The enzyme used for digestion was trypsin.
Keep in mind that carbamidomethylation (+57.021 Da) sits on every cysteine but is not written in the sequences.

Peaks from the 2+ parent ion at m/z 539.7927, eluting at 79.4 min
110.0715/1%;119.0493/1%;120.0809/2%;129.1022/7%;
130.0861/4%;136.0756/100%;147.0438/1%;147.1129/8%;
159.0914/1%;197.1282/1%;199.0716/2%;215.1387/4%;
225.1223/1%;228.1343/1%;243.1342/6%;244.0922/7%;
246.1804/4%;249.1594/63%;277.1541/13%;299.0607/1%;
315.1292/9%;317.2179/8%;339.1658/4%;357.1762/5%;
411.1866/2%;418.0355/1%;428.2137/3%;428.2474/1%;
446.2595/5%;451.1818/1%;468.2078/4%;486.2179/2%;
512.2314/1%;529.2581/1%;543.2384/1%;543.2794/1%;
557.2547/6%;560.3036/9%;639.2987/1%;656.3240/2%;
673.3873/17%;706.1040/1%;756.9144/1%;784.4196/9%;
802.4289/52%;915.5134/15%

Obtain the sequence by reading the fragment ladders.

Precursor record: m/z 539.7927 | charge 2+ | neutral mass 1077.571 Da.

y ladder (C-terminus first), start = water + proton (19.018):
y1 147.1129: +128.0951 = K
y2 246.1804: +99.0675 = V
y3 317.2179: +71.0375 = A
y4 446.2595: +129.0416 = E
y5 560.3036: +114.0441 = N
y6 673.3873: +113.0837 = L/I
y7 802.4289: +129.0416 = E
y8 915.5134: +113.0845 = L/I
MH+ minus the last y ion: 163.06 = Y

The peptide comes out as YLELNEAVK, calculated mass 1077.571 Da. Caveat: nothing in these steps tells L from I.

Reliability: 0.99
Labelled peaks: y1-H2O (129.1022); y1-NH3 (130.0861); imm Y (136.0756); y1 (147.1129); internal LE-CO (215.1387); internal LE-H2O (225.1223); internal LN (228.1343); internal LE (243.1342); internal NE (244.0922); y2 (246.1804); a2 (249.1594); b2 (277.1541); internal NEA (315.1292); y3 (317.2179); internal ELN-H2O (339.1658); internal ELN (357.1762); internal LNEA (428.2137); y4-H2O (428.2474); y4 (446.2595); internal ELNE (486.2179); y5-NH3 (543.2794); y5 (560.3036); y6 (673.3873); y7-H2O (784.4196); y7 (802.4289); y8 (915.5134)